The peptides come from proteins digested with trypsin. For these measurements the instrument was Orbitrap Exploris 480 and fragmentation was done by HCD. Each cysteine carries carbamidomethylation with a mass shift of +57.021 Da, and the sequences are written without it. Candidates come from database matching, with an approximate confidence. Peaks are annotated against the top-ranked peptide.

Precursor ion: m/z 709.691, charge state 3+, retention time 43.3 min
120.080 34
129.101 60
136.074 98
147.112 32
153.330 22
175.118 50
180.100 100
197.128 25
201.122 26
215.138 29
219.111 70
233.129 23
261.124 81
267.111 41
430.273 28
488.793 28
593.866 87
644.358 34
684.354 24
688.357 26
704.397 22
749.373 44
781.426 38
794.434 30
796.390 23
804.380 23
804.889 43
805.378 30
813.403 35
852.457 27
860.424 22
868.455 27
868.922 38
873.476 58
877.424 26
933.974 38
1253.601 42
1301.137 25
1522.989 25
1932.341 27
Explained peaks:
y1: 175.118
b2-CH4SO: 197.128
a2: 233.129
b2: 261.124
y4: 430.273
y6: 644.358
precursor-CH4SO^3: 688.357
y14^2: 749.373
y7: 781.426
y15-H2O^2: 804.380
y15-NH3^2: 804.889
y15^2: 813.403
y8: 852.457
b16-H2O^2: 868.922
y16^2: 877.424
y17^2: 933.974
y12: 1253.601
Peptide call: LM(+15.99)LQQMIDASQAHVN(+0.98)GVVR
Confidence: fairly high, 95%
PTMs: oxidation on M2 and deamidation on N15; Formula: C89H151N27O29S2; Theoretical neutral mass: 2126.0612 Da; Matched intensity: 40%; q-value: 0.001; Measured neutral mass: 2126.051 Da